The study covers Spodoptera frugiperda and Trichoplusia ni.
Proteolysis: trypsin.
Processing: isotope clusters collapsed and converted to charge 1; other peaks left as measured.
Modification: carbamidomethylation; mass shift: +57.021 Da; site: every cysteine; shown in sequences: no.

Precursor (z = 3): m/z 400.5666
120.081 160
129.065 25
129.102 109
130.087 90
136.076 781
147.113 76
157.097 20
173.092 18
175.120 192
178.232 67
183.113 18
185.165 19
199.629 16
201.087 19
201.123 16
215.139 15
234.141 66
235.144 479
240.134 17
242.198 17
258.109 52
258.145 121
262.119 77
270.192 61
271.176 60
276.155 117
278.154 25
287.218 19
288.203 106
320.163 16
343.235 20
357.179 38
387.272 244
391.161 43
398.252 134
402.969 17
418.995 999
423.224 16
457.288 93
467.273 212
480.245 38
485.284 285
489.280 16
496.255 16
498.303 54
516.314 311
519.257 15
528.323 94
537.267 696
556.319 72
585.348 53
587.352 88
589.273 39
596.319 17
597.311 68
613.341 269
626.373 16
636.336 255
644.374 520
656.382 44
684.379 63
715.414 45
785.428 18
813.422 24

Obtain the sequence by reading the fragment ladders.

Precursor m/z 400.5666 at 3+ works out to 1198.678 Da neutral mass.

y ladder from the C-terminus, baseline water + proton = 19.018:
y1 175.120: +156.102 = R
y2 288.203: +113.083 = L/I
y3 387.272: +99.069 = V
y4 516.314: +129.042 = E
y5 587.352: +71.038 = A
y6 644.374: +57.022 = G
y7 715.414: +71.040 = A
Subtract the last y ion from the whole peptide (MH+): 484.27 = a gap, left open

Starting from a proton (1.007), the b series reads from the N-terminus:
b2 270.192: +269.185 = a gap that may be L/I + R (this step gives no order)
b3 398.252: +128.060 = Q
b4 485.284: +87.032 = S
b5 556.319: +71.035 = A
b6 613.341: +57.022 = G
b7 684.379: +71.038 = A
b8 813.422: +129.043 = E
Remaining mass between the last b ion and MH+ - H2O: 368.25 = a gap, left open

Together the steps give <gap 269.185>QSAGAEVLR, with each open stretch written as its mass. Leu and Ile weigh the same, so both are written L.

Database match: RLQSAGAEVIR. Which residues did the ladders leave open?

- RL: calculated 269.185, observed 269.185
Peptide mass: 1198.678 Da (calculated).

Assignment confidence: very strong, 99%
Labelled peaks:
- 644.374: y6+
- 516.314: y4+
- 485.284: b4+
- 613.341: b6+
- 387.272: y3+
- 467.273: b4-H2O+
- 175.120: y1+
- 398.252: b3+
- 288.203: y2+
- 528.323: a5+
- 457.288: a4+
- 587.352: y5+
- 556.319: b5+
- 234.141: b4-H2O++
- 684.379: b7+
- 270.192: b2+
- 271.176: y2-NH3+
- 498.303: y4-H2O+
- 585.348: a6+
- 258.109: int. GAE
- 715.414: y7+
- 656.382: a7+
- 357.179: int. GAEV
- 813.422: b8+
- 785.428: a8+
- 596.319: b6-NH3+
- 242.198: a2+
- 199.629: b3++